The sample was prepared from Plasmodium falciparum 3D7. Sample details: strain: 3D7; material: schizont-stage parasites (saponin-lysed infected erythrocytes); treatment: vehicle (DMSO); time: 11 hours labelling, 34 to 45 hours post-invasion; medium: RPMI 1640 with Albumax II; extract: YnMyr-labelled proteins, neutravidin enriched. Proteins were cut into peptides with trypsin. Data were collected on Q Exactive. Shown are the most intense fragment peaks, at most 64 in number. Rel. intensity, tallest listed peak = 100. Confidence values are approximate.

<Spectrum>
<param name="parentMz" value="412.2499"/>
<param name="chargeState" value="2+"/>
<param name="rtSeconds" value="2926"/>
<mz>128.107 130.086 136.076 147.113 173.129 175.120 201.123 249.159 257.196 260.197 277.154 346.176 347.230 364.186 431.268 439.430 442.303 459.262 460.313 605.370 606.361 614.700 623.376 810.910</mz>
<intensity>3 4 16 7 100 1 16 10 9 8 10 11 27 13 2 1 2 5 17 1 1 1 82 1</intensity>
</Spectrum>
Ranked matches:
- SLYLSLK (confidence 0.95)
Modifications: none | Chemical formula: C39H66N8O11 | Error: +0.2 ppm | Bonds covered: 5 of 6 | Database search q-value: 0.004 | Organism: Plasmodium falciparum
Interpreted peaks: 130.086 is y1-NH3+; 136.076 is immonium Y; 147.113 is y1+; 173.129 is a2+; 201.123 is b2+; 249.159 is internal-LY-CO; 260.197 is y2+; 277.154 is internal-LY; 346.176 is b3-H2O+; 347.230 is y3+; 364.186 is b3+; 442.303 is y4-H2O+; 459.262 is b4-H2O+; 460.313 is y4+; 605.370 is y5-H2O+; 623.376 is y5+